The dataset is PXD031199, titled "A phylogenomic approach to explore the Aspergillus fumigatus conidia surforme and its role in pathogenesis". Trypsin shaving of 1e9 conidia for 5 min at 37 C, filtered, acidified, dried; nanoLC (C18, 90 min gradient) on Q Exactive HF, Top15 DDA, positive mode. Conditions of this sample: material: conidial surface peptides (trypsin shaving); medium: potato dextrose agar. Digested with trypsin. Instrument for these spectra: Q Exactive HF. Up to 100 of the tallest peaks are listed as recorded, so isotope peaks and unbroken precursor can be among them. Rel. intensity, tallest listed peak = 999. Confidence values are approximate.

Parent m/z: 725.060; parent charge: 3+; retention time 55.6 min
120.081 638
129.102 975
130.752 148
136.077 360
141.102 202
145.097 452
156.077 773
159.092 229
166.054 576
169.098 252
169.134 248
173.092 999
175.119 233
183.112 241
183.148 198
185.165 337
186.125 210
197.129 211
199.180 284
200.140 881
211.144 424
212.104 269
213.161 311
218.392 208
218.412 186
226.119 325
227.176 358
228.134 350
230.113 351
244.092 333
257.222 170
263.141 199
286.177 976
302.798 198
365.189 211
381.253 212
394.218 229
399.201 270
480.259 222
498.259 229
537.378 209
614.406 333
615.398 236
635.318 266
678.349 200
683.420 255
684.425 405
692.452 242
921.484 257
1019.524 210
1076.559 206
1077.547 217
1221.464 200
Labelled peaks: 173.092: b2, 286.177: b3, 156.077: y1, 145.097: a2, 399.201: y4, 635.318: y6, 498.259: y5, 480.259: y5-H2O, 381.253: b4-H2O, 1019.524: y10, 1076.559: y11
Best candidate: TALLLDQTQLGPSTVHVTAAH
Posterior probability: 90%
Not ruled out: n/a
Modified residues: none; Chemical formula: C95H157N27O31; Calculated mass: 2172.1539 Da; Matched intensity: 27%; Backbone bonds with an ion: 8 of 20; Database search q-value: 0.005; Specificity: one end was not made by the enzyme; Stretches of unproven order: T1-A2, L4-L10, P12-V15, T18-A20